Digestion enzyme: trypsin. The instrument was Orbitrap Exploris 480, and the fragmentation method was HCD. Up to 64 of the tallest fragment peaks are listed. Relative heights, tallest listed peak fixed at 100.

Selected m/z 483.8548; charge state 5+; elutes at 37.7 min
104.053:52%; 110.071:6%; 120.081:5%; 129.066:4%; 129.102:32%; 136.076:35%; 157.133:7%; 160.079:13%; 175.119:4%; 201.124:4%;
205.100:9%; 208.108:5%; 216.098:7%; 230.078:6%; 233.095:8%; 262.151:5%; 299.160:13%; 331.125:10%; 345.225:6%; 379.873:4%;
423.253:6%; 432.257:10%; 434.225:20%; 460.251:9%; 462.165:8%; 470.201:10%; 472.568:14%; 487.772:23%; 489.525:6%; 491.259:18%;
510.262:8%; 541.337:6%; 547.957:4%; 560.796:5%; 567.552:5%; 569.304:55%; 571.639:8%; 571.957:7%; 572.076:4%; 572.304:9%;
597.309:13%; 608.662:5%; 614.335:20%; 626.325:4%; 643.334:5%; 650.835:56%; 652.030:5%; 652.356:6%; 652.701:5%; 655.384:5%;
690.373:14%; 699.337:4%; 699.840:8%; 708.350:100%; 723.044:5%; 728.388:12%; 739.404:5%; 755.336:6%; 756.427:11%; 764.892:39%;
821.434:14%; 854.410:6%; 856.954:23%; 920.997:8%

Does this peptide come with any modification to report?
No reportable modification.

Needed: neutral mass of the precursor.
It comes to 2414.238 Da, via (m/z − 1.00728) × 5.

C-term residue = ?
Arginine (R).

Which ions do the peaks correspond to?
175.119 (y1 +R), 262.151 (y2 +S), 432.257 (y4 +GL), 423.253 (y7^2 +REK), 487.772 (y8^2 +E), 569.304 (y9^2 +Y), 379.873 (y9^3), 650.835 (y10^2 +Y), 434.225 (y10^3), 708.350 (y11^2 +D), 472.568 (y11^3), 764.892 (y12^2 +I), 510.262 (y12^3), 821.434 (y13^2 +L), 547.957 (y13^3), 856.954 (y14^2 +A), 571.639 (y14^3), 920.997 (y15^2 +K), 614.335 (y15^3), 652.030 (y16^3 +I), 690.373 (y17^3 +D), 728.388 (y18^3 +N), 233.095 (b2 +MT), 462.165 (b4 +ND), 560.796 (y9-NH3^2), 699.337 (y11-H2O^2), 699.840 (y11-NH3^2), 205.100 (a2), 201.124 (internal LS), 216.098 (internal TN), 230.078 (internal ND), 331.125 (internal TND), 104.053 (imm(M)), 136.076 (imm(Y))

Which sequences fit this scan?
#1 MTNDIKALIDYYEREKGLSR: 99%

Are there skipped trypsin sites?
Yes, 3: after K6, R14 and K16.

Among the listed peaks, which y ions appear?
y1, y2, y4, y7, y8, y9, y10, y11, y12, y13, y14, y15, y16, y17 and y18.

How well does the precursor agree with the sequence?
The calculated m/z equals 483.8526; accordingly, the error equals +4.6 ppm.

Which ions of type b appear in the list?
b2 and b4.